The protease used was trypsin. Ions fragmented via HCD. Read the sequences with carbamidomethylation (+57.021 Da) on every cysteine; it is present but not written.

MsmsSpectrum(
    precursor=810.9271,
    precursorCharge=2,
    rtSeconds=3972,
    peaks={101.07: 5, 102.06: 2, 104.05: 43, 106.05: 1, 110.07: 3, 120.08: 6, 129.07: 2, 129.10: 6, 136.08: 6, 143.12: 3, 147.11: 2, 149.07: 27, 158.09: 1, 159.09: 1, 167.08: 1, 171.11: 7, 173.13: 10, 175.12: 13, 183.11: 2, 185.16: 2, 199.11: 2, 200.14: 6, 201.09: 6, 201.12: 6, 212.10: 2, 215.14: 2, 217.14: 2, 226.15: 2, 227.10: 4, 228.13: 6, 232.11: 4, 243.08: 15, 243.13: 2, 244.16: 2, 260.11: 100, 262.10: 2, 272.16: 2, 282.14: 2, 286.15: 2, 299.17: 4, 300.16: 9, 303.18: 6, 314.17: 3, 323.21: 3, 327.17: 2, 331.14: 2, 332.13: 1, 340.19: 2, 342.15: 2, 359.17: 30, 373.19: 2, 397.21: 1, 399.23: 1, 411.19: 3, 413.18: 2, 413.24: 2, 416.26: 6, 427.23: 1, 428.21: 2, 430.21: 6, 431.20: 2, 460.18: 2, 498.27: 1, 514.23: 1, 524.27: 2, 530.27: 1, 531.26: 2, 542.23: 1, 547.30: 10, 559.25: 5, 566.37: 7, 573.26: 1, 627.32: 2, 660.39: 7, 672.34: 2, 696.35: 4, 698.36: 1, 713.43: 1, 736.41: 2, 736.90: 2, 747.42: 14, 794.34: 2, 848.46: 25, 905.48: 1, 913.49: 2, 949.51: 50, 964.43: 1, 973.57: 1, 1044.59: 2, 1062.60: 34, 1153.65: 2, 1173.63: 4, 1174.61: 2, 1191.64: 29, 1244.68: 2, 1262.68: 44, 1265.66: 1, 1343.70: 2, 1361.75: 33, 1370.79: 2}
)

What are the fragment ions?
mz,ion
101.07,imm(Q)
102.06,imm(E)
104.05,imm(M)
143.12,internal VA-CO
158.09,y1-NH3
171.11,internal VA
173.13,internal SL-CO
175.12,y1
183.11,internal SL-H2O
200.14,internal QV-CO
201.09,internal AE
201.12,internal SL
215.14,internal LT
228.13,internal QV
232.11,a2
243.08,b2-NH3
243.13,internal EL
260.11,b2
282.14,internal VAE-H2O
286.15,y2-NH3
299.17,internal QVA
300.16,internal VAE
303.18,y2
314.17,internal AEL
342.15,b3-NH3
359.17,b3
373.19,internal MLQ
399.23,y3-NH3
413.18,b4-NH3
413.24,internal VAEL
416.26,y3
430.21,b4
530.27,y4-NH3
531.26,a5
542.23,b5-NH3
547.30,y4
559.25,b5
660.39,y5
672.34,b6
736.90,y13-NH3²⁺
747.42,y6
848.46,y7
949.51,y8
1044.59,y9-H2O
1062.60,y9
1173.63,y10-H2O
1174.61,y10-NH3
1191.64,y10
1262.68,y11
1361.75,y12

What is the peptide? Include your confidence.
MQVAELTTSLMLQR (99%)

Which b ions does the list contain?
b2, b3, b4, b5 and b6.

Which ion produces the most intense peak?
The peak at m/z 260.11 is b2: the first 2 residues (MQ), charge 1+.

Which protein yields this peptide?
Radial spoke head protein 6 homolog A (RSPH6A, Q9H0K4), residues 109 to 122.

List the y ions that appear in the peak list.
y1, y2, y3, y4, y5, y6, y7, y8, y9, y10, y11 and y12.